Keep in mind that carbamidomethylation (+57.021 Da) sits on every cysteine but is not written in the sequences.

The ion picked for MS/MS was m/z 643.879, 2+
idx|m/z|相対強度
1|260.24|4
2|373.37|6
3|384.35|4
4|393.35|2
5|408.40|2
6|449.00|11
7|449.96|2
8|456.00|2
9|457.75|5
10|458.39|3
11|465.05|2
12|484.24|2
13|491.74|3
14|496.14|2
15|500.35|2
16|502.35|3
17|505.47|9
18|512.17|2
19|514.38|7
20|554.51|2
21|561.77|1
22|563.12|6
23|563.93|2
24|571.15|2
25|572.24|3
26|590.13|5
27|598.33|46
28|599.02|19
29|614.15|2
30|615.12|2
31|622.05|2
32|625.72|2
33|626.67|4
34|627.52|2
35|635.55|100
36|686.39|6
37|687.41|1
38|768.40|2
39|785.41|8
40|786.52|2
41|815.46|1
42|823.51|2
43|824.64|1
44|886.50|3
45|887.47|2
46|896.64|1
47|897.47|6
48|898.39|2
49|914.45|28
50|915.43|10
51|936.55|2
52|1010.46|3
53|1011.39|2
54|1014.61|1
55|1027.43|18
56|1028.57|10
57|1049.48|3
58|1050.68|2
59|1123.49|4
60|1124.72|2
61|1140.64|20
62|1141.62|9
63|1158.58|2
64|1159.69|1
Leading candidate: YIKPWLLP(ox)P(ox)K, unlikely, 25% or YIKWPLLP(ox)P(ox)K, unlikely, 20% or KTFSHKANLIK, unlikely, 10%
Marked peaks (best match):
m/z 260.24: y2
m/z 373.37: y3
m/z 599.02: y5
m/z 785.41: y6
m/z 502.35: b4
m/z 914.45: b7
m/z 1027.43: b8
m/z 1140.64: b9
m/z 897.47: b7-NH3
m/z 886.50: a7
m/z 505.47: b8-H2O^2+ or y8^2+
m/z 786.52: y6 isotope
m/z 898.39: b7-NH3 isotope
m/z 915.43: b7 isotope
m/z 1028.57: b8 isotope
m/z 1141.62: b9 isotope

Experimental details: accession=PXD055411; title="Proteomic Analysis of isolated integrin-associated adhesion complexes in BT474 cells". The sample material stems from Homo sapiens. Run on LTQ FT. MS2 resolution: low (0.5 m/z tolerance).